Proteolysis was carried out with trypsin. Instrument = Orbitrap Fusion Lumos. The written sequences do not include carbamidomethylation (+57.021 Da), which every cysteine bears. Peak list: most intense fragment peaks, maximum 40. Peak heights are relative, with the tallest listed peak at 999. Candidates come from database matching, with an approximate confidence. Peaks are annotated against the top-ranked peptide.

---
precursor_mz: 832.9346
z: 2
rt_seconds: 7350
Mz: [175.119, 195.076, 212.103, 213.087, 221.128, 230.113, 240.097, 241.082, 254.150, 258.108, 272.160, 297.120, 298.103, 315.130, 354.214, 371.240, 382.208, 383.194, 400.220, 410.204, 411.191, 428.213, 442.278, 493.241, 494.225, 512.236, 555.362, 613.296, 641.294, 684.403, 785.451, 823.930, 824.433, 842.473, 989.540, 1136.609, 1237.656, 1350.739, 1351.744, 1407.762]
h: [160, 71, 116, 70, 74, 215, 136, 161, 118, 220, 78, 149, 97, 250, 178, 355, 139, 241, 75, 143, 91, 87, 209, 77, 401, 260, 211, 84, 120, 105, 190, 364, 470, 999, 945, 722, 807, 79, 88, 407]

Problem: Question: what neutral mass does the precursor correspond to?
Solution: Taking the proton mass 1.00728 off the m/z and then multiplying by 2 gives 1663.855 Da.

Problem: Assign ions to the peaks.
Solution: y1 at 175.119, a2 at 230.113, b2-18 at 240.097, b2-17 at 241.082, GLT-18 internal at 254.150, b2 at 258.108, GLT internal at 272.160, b3-18 at 297.120, b3-17 at 298.103, b3 at 315.130, y3-17 at 354.214, y3 at 371.240, a4 at 400.220, b4-18 at 410.204, b4-17 at 411.191, b4 at 428.213, y4 at 442.278, b5-17 at 512.236, y5 at 555.362, y6 at 684.403, y7 at 785.451, parent-18^2 at 823.930, parent-18^2 13C at 824.433, y8 at 842.473, y9 at 989.540, y10 at 1136.609, y11 at 1237.656, y12 at 1350.739, y12 13C at 1351.744, y13 at 1407.762

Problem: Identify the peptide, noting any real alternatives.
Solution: QEGLTFFGTELAPVR - confident